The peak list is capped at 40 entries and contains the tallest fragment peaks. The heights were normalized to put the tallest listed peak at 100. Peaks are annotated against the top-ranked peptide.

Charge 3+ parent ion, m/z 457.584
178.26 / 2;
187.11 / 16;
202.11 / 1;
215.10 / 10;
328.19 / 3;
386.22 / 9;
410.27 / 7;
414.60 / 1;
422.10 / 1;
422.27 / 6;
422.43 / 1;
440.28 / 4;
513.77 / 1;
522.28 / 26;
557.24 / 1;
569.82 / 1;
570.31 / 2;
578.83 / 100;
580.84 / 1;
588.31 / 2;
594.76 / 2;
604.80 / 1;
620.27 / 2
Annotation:
187.11  a2
215.10  b2
328.19  b3
386.22  y10^3+
513.77  y9-NH3^2+
522.28  y9^2+
569.82  y10-H2O^2+
570.31  y10-NH3^2+
578.83  y10^2+
588.31  y5
Interpretation: DVIGRIENGERL (fairly high, 90%)
Modifications: none
Molecular formula: C57H99N19O20
Intensity explained: 85%
Cleavages seen: 3 of 11
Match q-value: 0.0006
Protein's organism: Homo sapiens
Order not fixed by the main ion series: D1-V2, G4-E7, N8-L12

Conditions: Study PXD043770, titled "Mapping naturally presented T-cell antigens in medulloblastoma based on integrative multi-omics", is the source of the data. Sample organism: Homo sapiens. Recorded for this sample: material: brain tumor tissue; clinical group: medulloblastoma; extract: HLA class I immunoprecipitation (W6/32). Enzyme: none (no digestion step). Mass spectrometer: Orbitrap Fusion Lumos. Fragmentation method: CID.